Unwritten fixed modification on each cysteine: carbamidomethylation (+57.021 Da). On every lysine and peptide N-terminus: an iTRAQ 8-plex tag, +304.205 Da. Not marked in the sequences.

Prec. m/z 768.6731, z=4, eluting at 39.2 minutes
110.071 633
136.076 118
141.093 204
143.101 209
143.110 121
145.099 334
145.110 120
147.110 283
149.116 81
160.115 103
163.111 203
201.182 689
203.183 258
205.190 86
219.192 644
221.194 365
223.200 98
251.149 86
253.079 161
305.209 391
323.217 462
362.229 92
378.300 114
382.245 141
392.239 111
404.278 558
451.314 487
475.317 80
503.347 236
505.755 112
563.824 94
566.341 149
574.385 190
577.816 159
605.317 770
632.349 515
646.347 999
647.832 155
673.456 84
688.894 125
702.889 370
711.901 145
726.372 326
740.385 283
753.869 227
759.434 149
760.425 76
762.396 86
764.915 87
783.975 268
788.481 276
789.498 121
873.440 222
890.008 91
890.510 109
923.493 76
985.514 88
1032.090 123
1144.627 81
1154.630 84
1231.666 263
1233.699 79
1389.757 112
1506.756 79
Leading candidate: VVAVDFQAKPNAVNHFCDK
Confidence: 0.99
Next best: none found
Modified residues: only the fixed ones; Chemical formula: C117[13C]21H219N36[15N]3O37S; Error: -5.1 ppm; Share of listed intensity explained: 25%; Bond coverage: 12 of 18; Specificity: one end was not made by the enzyme
Peak identities:
110.071 633 imm(H)
136.076 118 ?
141.093 204 ?
143.101 209 ?
143.110 121 ?
145.099 334 ?
145.110 120 ?
147.110 283 ?
149.116 81 ?
160.115 103 ?
163.111 203 ?
201.182 689 ?
203.183 258 ?
205.190 86 ?
219.192 644 ?
221.194 365 ?
223.200 98 ?
251.149 86 ?
253.079 161 ?
305.209 391 ?
323.217 462 ?
362.229 92 ?
378.300 114 ?
382.245 141 ?
392.239 111 ?
404.278 558 b1
451.314 487 y1
475.317 80 ?
503.347 236 b2
505.755 112 y5²⁺
563.824 94 ?
566.341 149 y2
574.385 190 b3
577.816 159 ?
605.317 770 ?
632.349 515 ?
646.347 999 ?
647.832 155 y8²⁺
673.456 84 b4
688.894 125 ?
702.889 370 ?
711.901 145 ?
726.372 326 y3
740.385 283 ?
753.869 227 ?
759.434 149 ?
760.425 76 ?
762.396 86 ?
764.915 87 ?
783.975 268 b9²⁺
788.481 276 b5
789.498 121 ?
873.440 222 y4
890.008 91 ?
890.510 109 ?
923.493 76 ?
985.514 88 ?
1032.090 123 ?
1144.627 81 ?
1154.630 84 ?
1231.666 263 ?
1233.699 79 ?
1389.757 112 ?
1506.756 79 ?

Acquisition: Organism of origin: Penaeus vannamei. Sample details: material: hepatopancreas; treatment: white spot syndrome virus infection; time: 12 h post infection. Proteins were cut into peptides with trypsin. Data were collected on Q Exactive HF.